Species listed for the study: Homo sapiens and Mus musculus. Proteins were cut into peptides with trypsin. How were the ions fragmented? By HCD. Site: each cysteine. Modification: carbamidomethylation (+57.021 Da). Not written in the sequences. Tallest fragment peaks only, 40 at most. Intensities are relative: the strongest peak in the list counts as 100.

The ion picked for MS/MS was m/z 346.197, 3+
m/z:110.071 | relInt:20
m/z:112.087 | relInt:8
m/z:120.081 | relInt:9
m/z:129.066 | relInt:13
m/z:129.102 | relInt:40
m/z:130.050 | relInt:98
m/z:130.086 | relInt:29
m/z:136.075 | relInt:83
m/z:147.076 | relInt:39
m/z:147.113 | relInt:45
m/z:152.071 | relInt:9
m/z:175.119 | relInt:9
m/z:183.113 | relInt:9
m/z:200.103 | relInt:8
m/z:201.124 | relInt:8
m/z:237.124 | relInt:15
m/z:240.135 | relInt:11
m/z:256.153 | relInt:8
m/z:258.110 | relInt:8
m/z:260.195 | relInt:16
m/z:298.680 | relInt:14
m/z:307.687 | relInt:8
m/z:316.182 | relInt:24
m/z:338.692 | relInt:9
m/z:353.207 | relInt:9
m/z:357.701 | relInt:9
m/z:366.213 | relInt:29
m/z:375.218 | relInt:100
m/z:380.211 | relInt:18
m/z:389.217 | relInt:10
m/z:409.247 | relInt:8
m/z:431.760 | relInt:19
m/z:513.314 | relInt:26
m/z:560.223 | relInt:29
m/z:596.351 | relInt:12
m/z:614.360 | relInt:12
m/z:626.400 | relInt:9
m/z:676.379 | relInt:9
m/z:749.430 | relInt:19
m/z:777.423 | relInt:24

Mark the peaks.
y1 +Q 147.08, b4 513.31, b5 +T 614.36, b5++ 307.69, b6 +Y 777.42, b6++ 389.22, y1-H2O 129.07, y1-NH3 130.05, b5-H2O 596.35, b5-H2O++ 298.68, b6-H2O++ 380.21, a6 749.43, imm R-NH3 112.09, imm Y 136.08

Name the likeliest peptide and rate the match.
1) RKLDTYLQ [95%]

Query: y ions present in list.
y1.

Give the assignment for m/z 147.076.
The ion y1 accounts for m/z 147.076: the last residue (Q), charge 1+.

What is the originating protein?
Glycogenin-1 (GYG1, P46976, Homo sapiens), residues 343 to 350 (not unique: other genes encoding it, 1).